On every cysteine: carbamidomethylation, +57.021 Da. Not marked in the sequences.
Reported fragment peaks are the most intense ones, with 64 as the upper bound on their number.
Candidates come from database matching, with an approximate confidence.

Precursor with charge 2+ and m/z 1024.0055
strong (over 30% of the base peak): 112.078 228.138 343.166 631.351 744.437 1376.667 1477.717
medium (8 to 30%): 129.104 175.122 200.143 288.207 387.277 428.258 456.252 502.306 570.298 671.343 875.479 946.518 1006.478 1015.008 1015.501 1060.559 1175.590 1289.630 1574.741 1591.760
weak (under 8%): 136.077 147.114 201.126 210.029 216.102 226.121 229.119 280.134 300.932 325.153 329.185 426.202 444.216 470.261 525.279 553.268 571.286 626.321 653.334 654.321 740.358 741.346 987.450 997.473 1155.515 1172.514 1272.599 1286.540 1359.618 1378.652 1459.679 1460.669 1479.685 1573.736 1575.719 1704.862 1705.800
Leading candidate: [Formyl]-KADLNTSNDNAMLEDVIR (likely); else K[Formyl]ADLNTSNDNAMLEDVIR (long shot)
The site of the modification is ambiguous.
Neutral mass: 2045.996 Da
Peak annotations (first sequence):
- 129.104: a1
- 175.122: y1
- 200.143: a2
- 216.102: NT internal
- 228.138: b2
- 288.207: y2
- 325.153: b3-H2O
- 329.185: LNT internal
- 343.166: b3
- 387.277: y3
- 428.258: a4
- 444.216: DLNT internal
- 456.252: b4
- 502.306: y4
- 553.268: b5-NH3
- 570.298: b5
- 631.351: y5
- 653.334: b6-H2O
- 654.321: b6-NH3
- 671.343: b6
- 741.346: b7-NH3
- 744.437: y6
- 875.479: y7
- 946.518: y8
- 987.450: b9
- 1015.008: precursor-H2O++
- 1015.501: precursor-NH3++
- 1060.559: y9
- 1155.515: b11-NH3
- 1175.590: y10
- 1272.599: y11-NH3
- 1286.540: b12-NH3
- 1289.630: y11
- 1376.667: y12
- 1477.717: y13
- 1574.741: y14-NH3
- 1591.760: y14
- 1704.862: y15

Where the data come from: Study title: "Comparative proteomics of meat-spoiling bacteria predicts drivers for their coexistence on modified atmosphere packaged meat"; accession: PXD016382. The sample: material: bacterial cells; medium: meat simulation medium; time: exponential growth phase. The digest was prepared with trypsin. Instrument: Q Exactive HF-X; fragmentation: HCD.